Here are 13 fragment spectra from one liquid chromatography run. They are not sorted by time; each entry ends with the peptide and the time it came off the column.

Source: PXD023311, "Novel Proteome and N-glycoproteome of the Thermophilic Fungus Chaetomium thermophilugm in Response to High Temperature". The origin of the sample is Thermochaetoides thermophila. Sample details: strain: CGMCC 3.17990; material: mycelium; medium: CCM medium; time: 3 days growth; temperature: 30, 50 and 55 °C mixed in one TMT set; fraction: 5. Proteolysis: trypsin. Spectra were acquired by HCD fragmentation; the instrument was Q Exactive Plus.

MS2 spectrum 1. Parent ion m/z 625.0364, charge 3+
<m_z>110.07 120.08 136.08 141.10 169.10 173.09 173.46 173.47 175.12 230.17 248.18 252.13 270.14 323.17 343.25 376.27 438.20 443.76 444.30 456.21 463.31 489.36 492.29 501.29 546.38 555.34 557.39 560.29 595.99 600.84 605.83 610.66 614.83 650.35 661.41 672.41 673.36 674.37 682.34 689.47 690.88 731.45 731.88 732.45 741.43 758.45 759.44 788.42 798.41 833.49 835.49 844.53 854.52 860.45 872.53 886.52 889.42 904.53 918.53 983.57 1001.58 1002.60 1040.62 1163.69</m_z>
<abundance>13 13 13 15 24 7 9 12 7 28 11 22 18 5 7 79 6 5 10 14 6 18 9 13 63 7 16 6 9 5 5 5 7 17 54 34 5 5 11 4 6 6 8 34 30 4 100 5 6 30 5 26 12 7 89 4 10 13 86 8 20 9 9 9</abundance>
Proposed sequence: [TMT6plex]-LTLN[Deamidated]SIPATADGLK[TMT6plex], 99%
What each peak is:
b5+: 759.44
b6+: 872.53
y1+: 376.27
y3+: 546.38
y4+: 661.41
b4+: 672.41
y5+: 732.45
b5-H2O+: 741.43
y6+: 833.49
cleaved tag: 230.17
a6+: 844.53
int(PA): 169.10
int(PAT-H2O): 252.13
y8+: 1001.58
y2+: 489.36
int(PAT): 270.14
y11-NH3++: 650.35
b3+: 557.39
int(PA-CO): 141.10
int(PATAD): 456.21
y8++: 501.29
y7+: 904.53
b6-H2O+: 854.52
b2+: 444.30
y8-H2O++: 492.29
b8+: 1040.62
y8-H2O+: 983.57
int(AT): 173.09
b1+: 343.25
a5+: 731.45
y7-H2O++: 443.76
y7-H2O+: 886.52
Recorded at 27.4 min

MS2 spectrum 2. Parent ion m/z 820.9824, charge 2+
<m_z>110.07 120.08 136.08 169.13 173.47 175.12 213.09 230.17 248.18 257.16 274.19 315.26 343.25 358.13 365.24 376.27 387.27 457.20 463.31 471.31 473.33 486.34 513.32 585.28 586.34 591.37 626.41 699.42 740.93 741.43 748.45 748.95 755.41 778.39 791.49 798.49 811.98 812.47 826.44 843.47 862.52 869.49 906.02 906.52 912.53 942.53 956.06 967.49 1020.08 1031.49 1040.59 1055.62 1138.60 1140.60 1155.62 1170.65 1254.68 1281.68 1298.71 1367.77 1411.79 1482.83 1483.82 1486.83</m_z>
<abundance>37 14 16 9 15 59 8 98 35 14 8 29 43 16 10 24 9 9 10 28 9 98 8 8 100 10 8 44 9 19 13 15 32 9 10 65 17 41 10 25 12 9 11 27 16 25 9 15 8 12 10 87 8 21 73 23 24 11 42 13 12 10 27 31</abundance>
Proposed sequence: [TMT6plex]-LQDLVNQDVIVR, 99%
What each peak is:
b3+: 586.34
cleaved tag: 230.17
y4+: 486.34
y9+: 1055.62
b8+: 1155.62
b5+: 798.49
y1+: 175.12
b4+: 699.42
b1+: 343.25
y11+: 1298.71
prec-NH3++: 812.47
a1+: 315.26
b2+: 471.31
y8+: 942.53
y7+: 843.47
b9+: 1254.68
y10+: 1170.65
prec-H2O++: 811.98
b6+: 912.53
int(NQD): 358.13
y2-NH3+: 257.16
b10+: 1367.77
y11-NH3+: 1281.68
b7+: 1040.59
y7-NH3+: 826.44
y3+: 387.27
int(VNQD): 457.20
b8-NH3+: 1138.60
y2+: 274.19
Recorded at 27.4 min

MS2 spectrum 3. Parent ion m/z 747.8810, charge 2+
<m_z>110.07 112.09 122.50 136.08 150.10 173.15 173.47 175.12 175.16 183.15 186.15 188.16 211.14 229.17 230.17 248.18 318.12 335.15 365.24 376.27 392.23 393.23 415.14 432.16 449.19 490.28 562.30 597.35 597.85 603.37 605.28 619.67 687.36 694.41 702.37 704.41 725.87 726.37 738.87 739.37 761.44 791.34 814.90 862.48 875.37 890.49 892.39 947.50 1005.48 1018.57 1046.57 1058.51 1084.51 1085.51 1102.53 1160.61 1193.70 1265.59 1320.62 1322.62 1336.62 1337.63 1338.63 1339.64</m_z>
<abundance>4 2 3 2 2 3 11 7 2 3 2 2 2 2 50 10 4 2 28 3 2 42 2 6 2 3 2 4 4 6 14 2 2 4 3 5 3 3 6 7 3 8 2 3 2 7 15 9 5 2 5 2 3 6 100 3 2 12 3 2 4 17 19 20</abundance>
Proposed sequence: [TMT6plex]-YPITGEGVNC[Carbamidomethyl]R, 99%
What each peak is:
y10+: 1102.53
cleaved tag: 230.17
b1+: 393.23
a1+: 365.24
y8+: 892.39
y5+: 605.28
b7+: 947.50
y7+: 791.34
prec-NH3++: 739.37
y1+: 175.12
b6+: 890.49
y10-NH3+: 1085.51
prec-H2O++: 738.87
b3+: 603.37
y3-NH3+: 432.16
b8+: 1046.57
y9+: 1005.48
b4+: 704.41
y2-NH3+: 318.12
int(PI-CO): 183.15
b5+: 761.44
b2+: 490.28
y10-H2O+: 1084.51
a6+: 862.48
b9+: 1160.61
a8+: 1018.57
y8-NH3+: 875.37
int(PI): 211.14
y2+: 335.15
imm. Y: 136.08
y3+: 449.19
imm. R-NH3: 112.09
Recorded at 15.8 min

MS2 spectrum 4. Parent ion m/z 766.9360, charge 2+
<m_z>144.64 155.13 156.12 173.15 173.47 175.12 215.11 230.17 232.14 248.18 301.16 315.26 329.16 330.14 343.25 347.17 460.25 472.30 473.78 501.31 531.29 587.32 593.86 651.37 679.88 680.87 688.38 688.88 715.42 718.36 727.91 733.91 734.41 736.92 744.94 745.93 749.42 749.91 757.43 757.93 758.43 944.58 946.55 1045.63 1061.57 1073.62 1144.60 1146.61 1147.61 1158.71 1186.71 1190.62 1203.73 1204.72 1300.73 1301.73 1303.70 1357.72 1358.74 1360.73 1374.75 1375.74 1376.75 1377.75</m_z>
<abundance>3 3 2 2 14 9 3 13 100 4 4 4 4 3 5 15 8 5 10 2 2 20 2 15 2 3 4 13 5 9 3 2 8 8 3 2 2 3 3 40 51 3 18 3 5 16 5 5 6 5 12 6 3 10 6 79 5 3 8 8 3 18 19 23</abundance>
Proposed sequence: [TMT6plex]-IEDK[TMT6plex]ELN[Deamidated]GR, 99%
What each peak is:
y2+: 232.14
b7+: 1301.73
prec-NH3++: 758.43
prec-H2O++: 757.93
b3+: 587.32
y6+: 946.55
b5+: 1073.62
y3+: 347.17
b7++: 651.37
cleaved tag: 230.17
b6+: 1186.71
y6++: 473.78
y1+: 175.12
y4+: 460.25
y8+: 1190.62
b1+: 343.25
b2+: 472.30
y7+: 1061.57
int(DK[TMT6plex]EL): 715.42
a6+: 1158.71
a1+: 315.26
y3-H2O+: 329.16
a5+: 1045.63
b4+: 944.58
y2-NH3+: 215.11
y3-NH3+: 330.14
y7++: 531.29
b6++: 593.86
b8++: 679.88
Recorded at 14.0 min

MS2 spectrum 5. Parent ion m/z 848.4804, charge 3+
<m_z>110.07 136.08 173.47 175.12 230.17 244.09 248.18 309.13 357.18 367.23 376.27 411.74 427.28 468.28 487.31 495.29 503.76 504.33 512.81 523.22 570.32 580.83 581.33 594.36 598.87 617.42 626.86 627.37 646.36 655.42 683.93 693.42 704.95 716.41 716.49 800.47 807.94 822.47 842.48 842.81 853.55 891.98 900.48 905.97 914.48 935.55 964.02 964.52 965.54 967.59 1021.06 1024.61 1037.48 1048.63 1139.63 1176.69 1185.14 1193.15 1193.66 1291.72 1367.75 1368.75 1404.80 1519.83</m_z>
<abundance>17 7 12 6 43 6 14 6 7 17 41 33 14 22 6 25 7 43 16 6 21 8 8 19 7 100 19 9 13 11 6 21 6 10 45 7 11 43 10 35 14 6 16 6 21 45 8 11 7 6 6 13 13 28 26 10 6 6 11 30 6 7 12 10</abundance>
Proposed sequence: [TMT6plex]-HQVVELIQDLN[Deamidated]GNHVIQK[TMT6plex], 99%
What each peak is:
y3+: 617.42
b6+: 935.55
y4+: 716.49
y2+: 504.33
cleaved tag: 230.17
b5+: 822.47
y1+: 376.27
prec-NH3+++: 842.81
b5++: 411.74
b9+: 1291.72
b7+: 1048.63
y8+: 1139.63
b2+: 495.29
b6++: 468.28
b14++: 914.48
b4+: 693.42
y8++: 570.32
b3+: 594.36
y9++: 626.86
b1+: 367.23
imm. H: 110.07
y7++: 512.81
y5++: 427.28
y5+: 853.55
y7+: 1024.61
b9++: 646.36
b10+: 1404.80
b15++ 13C: 964.52
b11+: 1519.83
prec-H2O+++: 842.48
b8+: 1176.69
b15++: 964.02
int(IQD): 357.18
y10+ 13C: 1368.75
y2-NH3+: 487.31
y6+: 967.59
b14-NH3++: 905.97
int(GNH): 309.13
y10+: 1367.75
int(QD): 244.09
Recorded at 25.9 min

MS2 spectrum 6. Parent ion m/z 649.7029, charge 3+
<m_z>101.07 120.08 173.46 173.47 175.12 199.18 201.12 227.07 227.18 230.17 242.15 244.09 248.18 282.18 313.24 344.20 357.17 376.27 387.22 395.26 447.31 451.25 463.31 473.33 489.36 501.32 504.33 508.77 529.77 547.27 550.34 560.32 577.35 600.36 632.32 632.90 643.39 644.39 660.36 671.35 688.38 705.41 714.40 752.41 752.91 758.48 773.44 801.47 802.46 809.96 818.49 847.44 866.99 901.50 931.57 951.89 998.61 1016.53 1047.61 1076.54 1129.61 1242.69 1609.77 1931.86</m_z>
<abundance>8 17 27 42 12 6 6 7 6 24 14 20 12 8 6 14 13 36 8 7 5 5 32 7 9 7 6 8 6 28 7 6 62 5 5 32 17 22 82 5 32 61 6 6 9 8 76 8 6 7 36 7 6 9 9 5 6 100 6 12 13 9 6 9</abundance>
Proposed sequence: [TMT6plex]-CVDILQDILQNSK[TMT6plex], 99%
What each peak is:
b7+: 1016.53
b4+: 660.36
b5+: 773.44
y3+: 577.35
y4+: 705.41
y5+: 818.49
y1+: 376.27
y4-NH3+: 688.38
y2+: 463.31
b3+: 547.27
cleaved tag: 230.17
int(QD): 244.09
y4-H2O++: 344.20
int(LQ): 242.15
int(LQD): 357.17
b8+: 1129.61
y6+: 931.57
b6+: 901.50
b9+: 1242.69
y5-NH3+: 801.47
imm. Q: 101.07
int(IL): 227.18
int(IL-CO): 199.18
y3-NH3+: 560.32
Recorded at 37.2 min

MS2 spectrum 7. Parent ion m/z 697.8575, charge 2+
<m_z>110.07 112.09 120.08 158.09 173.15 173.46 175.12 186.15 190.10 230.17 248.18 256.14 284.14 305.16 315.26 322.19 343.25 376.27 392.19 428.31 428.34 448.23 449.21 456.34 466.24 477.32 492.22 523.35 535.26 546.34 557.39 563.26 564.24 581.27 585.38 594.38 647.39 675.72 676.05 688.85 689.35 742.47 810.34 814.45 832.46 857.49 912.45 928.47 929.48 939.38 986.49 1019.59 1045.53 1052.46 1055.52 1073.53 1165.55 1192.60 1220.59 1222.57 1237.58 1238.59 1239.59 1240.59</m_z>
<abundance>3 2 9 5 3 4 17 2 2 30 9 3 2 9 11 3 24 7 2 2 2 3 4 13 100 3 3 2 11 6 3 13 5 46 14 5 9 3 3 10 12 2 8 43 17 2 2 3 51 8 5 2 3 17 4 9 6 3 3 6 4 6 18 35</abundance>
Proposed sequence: [TMT6plex]-LLENDN[Deamidated]GSFR, 99%
What each peak is:
y4+: 466.24
b6+: 929.48
y5+: 581.27
b5+: 814.45
cleaved tag: 230.17
b1+: 343.25
y9+: 1052.46
y1+: 175.12
b3+: 585.38
b2+: 456.34
y5-H2O+: 563.26
prec-NH3++: 689.35
a1+: 315.26
prec-H2O++: 688.85
imm. F: 120.08
y2-NH3+: 305.16
b8+: 1073.53
y7+: 810.34
y8+: 939.38
b7+: 986.49
y5-NH3+: 564.24
y1-NH3+: 158.09
b8-H2O+: 1055.52
y4-NH3+: 449.21
a3+: 557.39
a9+: 1192.60
a8+: 1045.53
y4-H2O+: 448.23
b9+: 1220.59
y2+: 322.19
imm. R-NH3: 112.09
y3-NH3+: 392.19
a2+: 428.34
b6-NH3+: 912.45
Recorded at 20.9 min

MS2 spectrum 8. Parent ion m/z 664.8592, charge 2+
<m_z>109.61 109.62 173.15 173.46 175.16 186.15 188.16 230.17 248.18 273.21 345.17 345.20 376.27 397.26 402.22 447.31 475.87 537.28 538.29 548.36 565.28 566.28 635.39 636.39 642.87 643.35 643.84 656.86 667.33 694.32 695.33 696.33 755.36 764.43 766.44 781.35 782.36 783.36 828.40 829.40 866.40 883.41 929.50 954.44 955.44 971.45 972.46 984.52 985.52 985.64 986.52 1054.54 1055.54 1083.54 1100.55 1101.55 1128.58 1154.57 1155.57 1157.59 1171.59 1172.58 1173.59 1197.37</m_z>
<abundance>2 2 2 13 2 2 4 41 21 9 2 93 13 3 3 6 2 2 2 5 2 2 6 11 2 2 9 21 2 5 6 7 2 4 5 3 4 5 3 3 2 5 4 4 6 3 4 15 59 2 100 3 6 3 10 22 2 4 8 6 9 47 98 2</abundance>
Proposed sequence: [TMT6plex]-N[Deamidated]GYESTAK[TMT6plex], 99%
What each peak is:
b1+: 345.20
cleaved tag: 230.17
y7+: 984.52
y1+: 376.27
y4+: 635.39
y2+: 447.31
y3+: 548.36
b4+: 694.32
y5+: 764.43
b2+: 402.22
b5+: 781.35
b3+: 565.28
a3+: 537.28
Recorded at 10.9 min

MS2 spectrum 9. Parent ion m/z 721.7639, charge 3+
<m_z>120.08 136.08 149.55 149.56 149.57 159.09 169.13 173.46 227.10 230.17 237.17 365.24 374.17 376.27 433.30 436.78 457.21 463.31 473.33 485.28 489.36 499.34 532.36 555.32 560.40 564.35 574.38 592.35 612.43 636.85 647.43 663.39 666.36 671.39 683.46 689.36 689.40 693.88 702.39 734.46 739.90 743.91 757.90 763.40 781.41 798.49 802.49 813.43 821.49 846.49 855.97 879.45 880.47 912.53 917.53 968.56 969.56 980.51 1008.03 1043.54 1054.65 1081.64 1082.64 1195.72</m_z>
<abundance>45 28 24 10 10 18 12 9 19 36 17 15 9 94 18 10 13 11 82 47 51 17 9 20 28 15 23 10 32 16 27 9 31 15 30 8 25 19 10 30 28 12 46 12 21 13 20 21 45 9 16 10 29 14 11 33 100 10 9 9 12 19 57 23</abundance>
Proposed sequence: [TMT6plex]-VGILAN[Deamidated]NGILFSSSALK[TMT6plex], 90% or [TMT6plex]-VGILANN[Deamidated]GILFSSSALK[TMT6plex], 5%
What each peak is under the best match:
b8+: 969.56
y1+: 376.27
b9+: 1082.64
y2+: 489.36
y6+: 821.49
imm. F: 120.08
cleaved tag: 230.17
y7+: 968.56
b4+: 612.43
b5+: 683.46
y5+: 734.46
y3+: 560.40
y4+: 647.43
b10+: 1195.72
y8+: 1081.64
b3+: 499.34
b7+: 912.53
b6+: 798.49
a9+: 1054.65
Recorded at 33.2 min

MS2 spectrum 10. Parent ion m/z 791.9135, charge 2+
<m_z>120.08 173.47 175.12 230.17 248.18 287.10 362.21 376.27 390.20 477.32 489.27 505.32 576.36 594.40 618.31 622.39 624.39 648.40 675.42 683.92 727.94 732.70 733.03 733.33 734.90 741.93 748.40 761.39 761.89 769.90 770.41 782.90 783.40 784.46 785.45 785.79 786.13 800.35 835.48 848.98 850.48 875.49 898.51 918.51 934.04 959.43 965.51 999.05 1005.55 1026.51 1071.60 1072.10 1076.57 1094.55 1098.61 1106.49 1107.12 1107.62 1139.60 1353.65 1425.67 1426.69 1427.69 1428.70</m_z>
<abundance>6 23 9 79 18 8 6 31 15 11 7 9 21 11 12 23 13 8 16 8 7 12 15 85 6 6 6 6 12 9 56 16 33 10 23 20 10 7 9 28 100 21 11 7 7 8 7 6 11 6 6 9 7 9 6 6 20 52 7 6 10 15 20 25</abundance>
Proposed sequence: [TMT6plex]-C[Carbamidomethyl]VEDPQ[Deamidated]FTK[TMT6plex], 98%
What each peak is:
y5+: 850.48
b4+: 733.33
cleaved tag: 230.17
prec-NH3++: 783.40
y1+: 376.27
prec-H2O++: 782.90
b1+: 390.20
y3+: 624.39
b3+: 618.31
y2+: 477.32
y7+: 1094.55
b6+: 959.43
b2+: 489.27
y6+: 965.51
imm. F: 120.08
a1+: 362.21
b7+: 1106.49
Recorded at 18.6 min

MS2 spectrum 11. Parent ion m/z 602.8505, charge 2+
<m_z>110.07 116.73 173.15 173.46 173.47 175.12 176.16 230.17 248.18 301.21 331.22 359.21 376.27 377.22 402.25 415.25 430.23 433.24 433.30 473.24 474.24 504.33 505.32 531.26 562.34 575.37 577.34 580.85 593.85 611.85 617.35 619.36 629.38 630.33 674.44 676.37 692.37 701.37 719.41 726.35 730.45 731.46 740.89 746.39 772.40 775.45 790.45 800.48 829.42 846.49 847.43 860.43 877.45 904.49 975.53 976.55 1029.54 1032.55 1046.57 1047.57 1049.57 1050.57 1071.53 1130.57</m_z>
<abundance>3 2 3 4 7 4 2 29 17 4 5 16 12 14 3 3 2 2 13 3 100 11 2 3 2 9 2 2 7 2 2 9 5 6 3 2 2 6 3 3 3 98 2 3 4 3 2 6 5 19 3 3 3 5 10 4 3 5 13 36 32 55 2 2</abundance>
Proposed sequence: [TMT6plex]-EN[Deamidated]GVAAGK[TMT6plex], 99%
What each peak is:
b2+: 474.24
y6+: 731.46
cleaved tag: 230.17
y7+: 846.49
b1+: 359.21
y2+: 433.30
y1+: 376.27
y3+: 504.33
y4+: 575.37
prec-H2O++: 593.85
b5+: 701.37
b4+: 630.33
b7+: 829.42
a1+: 331.22
b6+: 772.40
b3+: 531.26
y5+: 674.44
Recorded at 10.4 min

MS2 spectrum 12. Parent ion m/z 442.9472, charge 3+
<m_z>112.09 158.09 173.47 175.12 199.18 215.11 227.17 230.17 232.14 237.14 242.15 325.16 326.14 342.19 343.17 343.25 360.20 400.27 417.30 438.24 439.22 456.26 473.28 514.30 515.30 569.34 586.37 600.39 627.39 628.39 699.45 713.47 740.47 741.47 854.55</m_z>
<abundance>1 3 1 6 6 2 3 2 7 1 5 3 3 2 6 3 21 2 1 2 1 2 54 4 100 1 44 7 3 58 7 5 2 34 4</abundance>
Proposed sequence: [TMT6plex]-LGDILILQGR, 99%
What each peak is:
b3+: 515.30
b4+: 628.39
y4+: 473.28
y5+: 586.37
b5+: 741.47
y3+: 360.20
a4+: 600.39
y2+: 232.14
y6+: 699.45
int(IL-CO): 199.18
y1+: 175.12
y3-NH3+: 343.17
a5+: 713.47
int(LQ): 242.15
b6+: 854.55
y1-NH3+: 158.09
b1+: 343.25
int(IL): 227.17
y4-NH3+: 456.26
b2+: 400.27
cleaved tag: 230.17
y2-NH3+: 215.11
y3-H2O+: 342.19
y5-NH3+: 569.34
imm. R-NH3: 112.09
y4++: 237.14
Recorded at 31.3 min

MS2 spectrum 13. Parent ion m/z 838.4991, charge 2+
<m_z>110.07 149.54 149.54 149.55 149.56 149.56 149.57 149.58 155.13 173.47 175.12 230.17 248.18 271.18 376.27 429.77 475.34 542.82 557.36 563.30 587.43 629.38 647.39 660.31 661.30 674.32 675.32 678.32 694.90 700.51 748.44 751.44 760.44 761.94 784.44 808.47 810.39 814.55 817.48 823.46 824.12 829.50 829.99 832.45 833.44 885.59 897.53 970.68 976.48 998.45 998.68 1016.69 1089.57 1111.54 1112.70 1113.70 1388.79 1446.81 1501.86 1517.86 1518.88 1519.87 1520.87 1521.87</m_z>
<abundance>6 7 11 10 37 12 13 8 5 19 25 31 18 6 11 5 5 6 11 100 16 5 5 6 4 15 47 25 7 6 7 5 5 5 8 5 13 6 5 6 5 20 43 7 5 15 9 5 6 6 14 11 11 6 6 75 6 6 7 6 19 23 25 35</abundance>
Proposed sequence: [TMT6plex]-K[TMT6plex]LNALN[Deamidated]GSMIR, 99%
What each peak is:
y5+: 563.30
b6+: 1113.70
prec-NH3++: 829.99
cleaved tag: 230.17
y1+: 175.12
y6+: 678.32
prec-H2O++: 829.50
b1+: 587.43
b4+: 885.59
b5+: 998.68
y10+: 1089.57
b6++: 557.36
b9++: 694.90
b9+: 1388.79
y9+: 976.48
b3+: 814.55
y6-H2O+: 660.31
b2+: 700.51
y2-NH3+: 271.18
b8++: 629.38
b10++: 751.44
a5+: 970.68
y6-NH3+: 661.30
Recorded at 19.2 min